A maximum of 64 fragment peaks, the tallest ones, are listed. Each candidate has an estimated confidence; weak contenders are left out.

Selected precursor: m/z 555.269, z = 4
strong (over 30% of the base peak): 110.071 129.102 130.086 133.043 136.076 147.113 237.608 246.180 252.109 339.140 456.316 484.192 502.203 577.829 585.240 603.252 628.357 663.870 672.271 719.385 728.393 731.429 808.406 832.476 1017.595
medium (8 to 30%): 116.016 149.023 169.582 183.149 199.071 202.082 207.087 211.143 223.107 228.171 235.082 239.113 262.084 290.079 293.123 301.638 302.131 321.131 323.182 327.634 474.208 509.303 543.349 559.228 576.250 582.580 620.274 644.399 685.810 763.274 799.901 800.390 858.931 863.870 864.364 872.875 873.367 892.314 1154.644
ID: HNSYTC[Carbamidomethyl]EATHK[Carbamidomethyl]TSTSPIVK (fair) / HNSYTC[Carbamidomethyl]EATH[Carbamidomethyl]KTSTSPIVK (speculative)
Precursor neutral mass: 2217.047 Da
Fragment annotation for the first candidate: 110.071: immonium H, 129.102: y1-H2O, 130.086: y1-NH3, 133.043: immonium C(cam), 136.076: immonium Y, 147.113: y1, 183.149: internal PI-CO, 202.082: internal NS, 211.143: internal PI, 228.171: y2-H2O, 235.082: b2-NH3, 239.113: internal TH, 246.180: y2, 252.109: b2, 262.084: internal TC[Carbamidomethyl], 290.079: internal C[Carbamidomethyl]E, 293.123: b5-H2O^2+, 302.131: b5^2+, 321.131: b3-H2O, 323.182: internal HK[Carbamidomethyl], 339.140: b3, 456.316: y4, 474.208: a4, 484.192: b4-H2O, 502.203: b4, 509.303: y9^2+, 543.349: y5, 577.829: y10^2+, 585.240: b5-H2O, 603.252: b5, 628.357: y11^2+, 644.399: y6, 663.870: y12^2+, 719.385: y13-H2O^2+, 728.393: y13^2+, 731.429: y7, 763.274: b6, 799.901: y14-NH3^2+, 808.406: y14^2+, 832.476: y8, 858.931: y15^2+, 872.875: b15-H2O^2+, 873.367: b15-NH3^2+, 1017.595: y9, 1154.644: y10

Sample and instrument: Proteins were digested with trypsin. Acquisition details: instrument Orbitrap Fusion Lumos, fragmentation HCD.